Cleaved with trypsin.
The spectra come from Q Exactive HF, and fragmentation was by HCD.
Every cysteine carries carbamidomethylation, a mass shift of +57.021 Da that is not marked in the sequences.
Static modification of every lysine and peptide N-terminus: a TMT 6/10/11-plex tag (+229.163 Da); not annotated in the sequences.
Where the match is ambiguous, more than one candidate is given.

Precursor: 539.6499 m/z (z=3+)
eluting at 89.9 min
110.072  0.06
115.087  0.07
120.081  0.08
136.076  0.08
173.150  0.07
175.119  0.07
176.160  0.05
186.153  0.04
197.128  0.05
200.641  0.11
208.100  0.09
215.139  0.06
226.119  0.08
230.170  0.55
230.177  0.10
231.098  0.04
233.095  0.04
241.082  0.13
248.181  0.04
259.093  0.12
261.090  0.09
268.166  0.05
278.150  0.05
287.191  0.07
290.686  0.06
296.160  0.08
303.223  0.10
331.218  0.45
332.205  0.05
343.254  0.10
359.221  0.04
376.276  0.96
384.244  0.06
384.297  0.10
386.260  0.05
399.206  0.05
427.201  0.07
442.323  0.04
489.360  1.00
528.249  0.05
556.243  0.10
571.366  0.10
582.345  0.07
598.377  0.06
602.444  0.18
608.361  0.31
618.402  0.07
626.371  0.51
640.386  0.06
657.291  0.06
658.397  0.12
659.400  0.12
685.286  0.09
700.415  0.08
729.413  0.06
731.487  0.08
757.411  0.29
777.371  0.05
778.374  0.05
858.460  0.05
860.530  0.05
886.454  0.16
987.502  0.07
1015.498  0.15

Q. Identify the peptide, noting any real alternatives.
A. TPPTMEEILK, high

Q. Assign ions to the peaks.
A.
230.170 → tag ion
231.098 → int EE-CO
233.095 → int TM
241.082 → int EE-H2O
259.093 → int EE
261.090 → int ME
278.150 → int PPT-H2O
296.160 → int PPT
303.223 → a1
331.218 → b1
376.276 → y1
427.201 → int PPTM
489.360 → y2
556.243 → int PPTME
598.377 → a4
602.444 → y3
608.361 → b4-H2O
626.371 → b4
685.286 → int PPTMEE
729.413 → a5
731.487 → y4
757.411 → b5
858.460 → a6
860.530 → y5
886.454 → b6
987.502 → a7
1015.498 → b7

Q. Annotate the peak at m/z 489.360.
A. The peak at m/z 489.360 comes from y2, that is, the last 2 residues (LK), charge 1+.

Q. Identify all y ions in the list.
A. y1, y2, y3, y4 and y5.

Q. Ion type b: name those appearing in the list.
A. b1, b4, b5, b6 and b7.

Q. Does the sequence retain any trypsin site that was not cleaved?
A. Missed sites: 0.